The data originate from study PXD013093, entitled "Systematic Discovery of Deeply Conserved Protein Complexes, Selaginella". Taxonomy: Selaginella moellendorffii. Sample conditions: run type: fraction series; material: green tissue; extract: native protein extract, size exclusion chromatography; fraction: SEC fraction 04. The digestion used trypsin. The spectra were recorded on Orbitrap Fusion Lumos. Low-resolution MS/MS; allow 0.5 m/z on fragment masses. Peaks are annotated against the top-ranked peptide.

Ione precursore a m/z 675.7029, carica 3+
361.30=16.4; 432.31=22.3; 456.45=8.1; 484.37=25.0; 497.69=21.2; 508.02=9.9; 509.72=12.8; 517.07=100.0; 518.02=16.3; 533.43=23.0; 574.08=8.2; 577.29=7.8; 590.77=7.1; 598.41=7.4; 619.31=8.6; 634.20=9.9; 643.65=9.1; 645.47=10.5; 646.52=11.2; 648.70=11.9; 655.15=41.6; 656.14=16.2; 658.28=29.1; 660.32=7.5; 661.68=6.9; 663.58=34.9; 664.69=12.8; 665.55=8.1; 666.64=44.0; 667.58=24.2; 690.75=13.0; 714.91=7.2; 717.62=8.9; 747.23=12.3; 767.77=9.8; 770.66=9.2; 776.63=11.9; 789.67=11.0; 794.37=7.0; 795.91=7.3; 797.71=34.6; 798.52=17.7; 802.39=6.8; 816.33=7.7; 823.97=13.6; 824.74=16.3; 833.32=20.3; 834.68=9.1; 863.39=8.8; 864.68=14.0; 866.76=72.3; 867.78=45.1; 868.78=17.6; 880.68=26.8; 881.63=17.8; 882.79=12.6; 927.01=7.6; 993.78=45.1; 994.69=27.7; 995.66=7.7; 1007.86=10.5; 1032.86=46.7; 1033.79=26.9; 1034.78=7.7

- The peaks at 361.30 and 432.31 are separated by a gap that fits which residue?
  Taking the difference yields 71.01, in agreement with alanine (A), residue mass 71.04.

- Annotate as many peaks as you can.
  361.30,y2
432.31,y3
533.43,y4
646.52,y5
717.62,y6
1032.86,y9
517.07,y9 2+
794.37,y15 2+
880.68,b9
993.78,b10
497.69,b10 2+
655.15,b13 2+
690.75,b14 2+
747.23,b15 2+
797.71,b16 2+
833.32,b17 2+
770.66,y7-H2O
881.63,b9 isotope
994.69,b10 isotope
1033.79,y9 isotope

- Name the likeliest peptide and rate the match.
  #1 SLTHVEAAAIPFAALTAWR [secure]